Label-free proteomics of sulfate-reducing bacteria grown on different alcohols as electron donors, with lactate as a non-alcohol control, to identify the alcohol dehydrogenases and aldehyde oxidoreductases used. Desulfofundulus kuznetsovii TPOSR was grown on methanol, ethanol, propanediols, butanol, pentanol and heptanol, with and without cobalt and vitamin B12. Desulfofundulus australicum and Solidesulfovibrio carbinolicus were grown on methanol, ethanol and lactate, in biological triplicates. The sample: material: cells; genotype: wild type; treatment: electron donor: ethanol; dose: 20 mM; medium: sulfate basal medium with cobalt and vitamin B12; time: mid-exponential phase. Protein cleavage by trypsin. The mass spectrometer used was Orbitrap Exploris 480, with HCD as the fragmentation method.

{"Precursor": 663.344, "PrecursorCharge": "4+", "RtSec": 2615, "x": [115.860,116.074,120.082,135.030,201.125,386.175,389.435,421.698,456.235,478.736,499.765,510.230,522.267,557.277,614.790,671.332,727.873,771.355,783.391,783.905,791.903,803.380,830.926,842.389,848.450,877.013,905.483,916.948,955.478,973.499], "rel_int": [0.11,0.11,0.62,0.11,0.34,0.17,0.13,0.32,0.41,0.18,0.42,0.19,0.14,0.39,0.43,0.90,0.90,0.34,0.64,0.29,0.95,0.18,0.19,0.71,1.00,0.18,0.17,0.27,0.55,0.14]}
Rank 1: AHSDVFNALLQILDDGRLTDSHGR
P(correct): 0.90
PTMs: none
Formula: C113H180N36O38
Theoretical neutral mass: 2649.3259 Da
Intensity explained: 78%
Cleavages seen: 11 of 23
From protein: Chaperone protein ClpB (clpB, A0A4P6HKD8)
Precursor neutral mass: 2649.347 Da
Stretches of unproven order: A1-V5, F6-N7, G16-D20, S21-R24
Fragment annotation: 120.082 (imm(F)), 386.175 (b7++), 421.698 (b8++), 456.235 (y4), 499.765 (y9++), 510.230 (b5), 557.277 (y10++), 614.790 (y11++), 671.332 (y12++), 727.873 (y13++), 771.355 (b7), 783.391 (y14-NH3++), 791.903 (y14++), 842.389 (b8), 848.450 (y15++), 955.478 (b9)